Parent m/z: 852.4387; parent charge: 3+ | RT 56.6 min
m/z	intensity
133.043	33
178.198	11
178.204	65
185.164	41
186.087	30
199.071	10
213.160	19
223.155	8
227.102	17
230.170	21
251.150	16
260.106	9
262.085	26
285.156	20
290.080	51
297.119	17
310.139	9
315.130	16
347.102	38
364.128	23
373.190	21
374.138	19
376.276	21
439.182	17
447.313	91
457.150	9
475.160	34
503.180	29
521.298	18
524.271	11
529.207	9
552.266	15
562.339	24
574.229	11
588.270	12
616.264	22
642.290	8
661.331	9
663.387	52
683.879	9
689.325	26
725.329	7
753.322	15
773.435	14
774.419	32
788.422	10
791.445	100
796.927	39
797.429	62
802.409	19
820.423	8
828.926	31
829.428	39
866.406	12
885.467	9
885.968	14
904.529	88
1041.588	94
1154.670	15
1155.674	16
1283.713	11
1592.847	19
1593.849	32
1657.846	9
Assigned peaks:
376.276  y_1 +K[+229.1629]
447.313  y_2 +A
562.339  y_3 +D
663.387  y_4 +T
791.445  y_5 +Q
904.529  y_6 +L
1041.588  y_7 +H
521.298  y_7++
1154.670  y_8 +I
1283.713  y_9 +E
828.926  y_12++ +PEM[+15.9949]
885.467  y_13++ +L
213.160  b_2 +LV
373.190  b_3 +C[+57.0215]
773.435  y_5-H2O
774.419  y_5-NH3
1592.847  y_12-CH4SO
796.927  y_12-CH4SO++
185.164  a_2
186.087  GQ internal
223.155  IH-CO internal
227.102  PE internal
251.150  IH internal
260.106  VC[+57.0215] internal
262.085  C[+57.0215]E-CO internal
285.156  GQV internal
290.080  C[+57.0215]E internal
297.119  EGQ-H2O internal
315.130  EGQ internal
347.102  C[+57.0215]EG internal
374.138  PEM[+15.9949] internal
475.160  C[+57.0215]EGQ internal
503.180  PEM[+15.9949]E internal
616.264  PEM[+15.9949]EI internal
753.322  PEM[+15.9949]EIH internal
133.043  immonium C(cam)
230.170  cleaved tag
797.429  y_12-CH4SO++ isotope
829.428  y_12++ isotope
885.968  y_13++ isotope
1155.674  y_8 isotope
1593.849  y_12-CH4SO isotope
Putative peptide: LVC[+57.0215]EGQVLPEM[+15.9949]EIHLQTDAK[+229.1629] (prob. 95%); LVC[+57.0215]EGQVLP[+15.9949]EMEIHLQTDAK[+229.1629] (prob. 5%)
The fragments leave the site open.
Share of listed intensity explained: 81%
Cleavages seen: 13 of 19
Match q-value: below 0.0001
Precursor neutral mass: 2554.294 Da

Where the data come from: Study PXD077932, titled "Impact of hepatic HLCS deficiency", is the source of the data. Sample species: Mus musculus. Recorded for this sample: run type: fraction series; material: liver; genotype: Hlcs floxed; time: 24 h fasted; tmt mix: eGFP-injected control and iCre-injected Hlcs liver knockout; fraction: 20. Protein cleavage by trypsin. The instrument was Orbitrap Fusion Lumos, and the fragmentation method was HCD.